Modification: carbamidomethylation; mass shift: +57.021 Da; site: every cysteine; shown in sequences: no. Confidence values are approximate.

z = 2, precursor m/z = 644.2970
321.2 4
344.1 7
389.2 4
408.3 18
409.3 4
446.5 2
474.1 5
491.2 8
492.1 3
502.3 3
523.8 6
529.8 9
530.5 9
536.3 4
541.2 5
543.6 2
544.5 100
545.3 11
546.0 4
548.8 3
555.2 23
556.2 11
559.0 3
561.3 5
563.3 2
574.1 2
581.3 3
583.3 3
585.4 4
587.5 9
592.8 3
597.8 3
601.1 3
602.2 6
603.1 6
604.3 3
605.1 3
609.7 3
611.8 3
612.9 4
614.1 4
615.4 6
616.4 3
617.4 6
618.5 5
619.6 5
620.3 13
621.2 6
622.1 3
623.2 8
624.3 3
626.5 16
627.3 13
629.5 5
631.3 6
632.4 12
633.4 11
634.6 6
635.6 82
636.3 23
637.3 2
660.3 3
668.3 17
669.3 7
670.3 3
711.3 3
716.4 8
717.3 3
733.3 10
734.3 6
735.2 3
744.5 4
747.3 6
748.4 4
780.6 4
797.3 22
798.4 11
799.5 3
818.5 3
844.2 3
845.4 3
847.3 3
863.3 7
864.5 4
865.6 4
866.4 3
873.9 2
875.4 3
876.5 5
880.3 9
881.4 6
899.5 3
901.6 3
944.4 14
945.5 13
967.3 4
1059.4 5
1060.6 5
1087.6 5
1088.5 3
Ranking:
1. GGNDFEIFSSSK [0.99]
Elemental formula: C56H82N14O21
Theoretical neutral mass: 1286.5779 Da
Mass error: +1.2 ppm
Backbone bonds with an ion: 8 of 11
Protein match: Phosphomannomutase (KP509_29G040100, A0A8T2R658)
Location: 212-223
Taxon: Ceratopteris richardii
Measured neutral mass: 1286.579 Da
Order not fixed by the main ion series: S10-K12
Peak annotations: y3 = 321.2 | y4 = 408.3 | y5 = 555.2 | y6 = 668.3 | y7 = 797.3 | y8 = 944.4 | y9 = 1059.4 | y9²⁺ = 530.5 | y10²⁺ = 587.5 | b4 = 344.1 | b5 = 491.2 | b6 = 620.3 | b7 = 733.3 | b8 = 880.3 | b9 = 967.3 | b5-NH3 = 474.1 | b6-H2O = 602.2 | b6-NH3 = 603.1 | b7-NH3 = 716.4 | b8-NH3 = 863.3 | precursor-H2O²⁺ = 635.6 | precursor-NH3²⁺ = 636.3 | y4 isotope = 409.3 | b5 isotope = 492.1 | y5 isotope = 556.2 | b6-NH3 isotope = 604.3 | b6 isotope = 621.2 | y6 isotope = 669.3 | b7-NH3 isotope = 717.3 | b7 isotope = 734.3 | y7 isotope = 798.4 | b8-NH3 isotope = 864.5 | b8 isotope = 881.4

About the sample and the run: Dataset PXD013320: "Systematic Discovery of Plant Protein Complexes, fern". This sample is of Ceratopteris richardii origin. The protease used was trypsin. The instrument in this experiment was Orbitrap Fusion. Fragment m/z values are accurate only to about 0.5.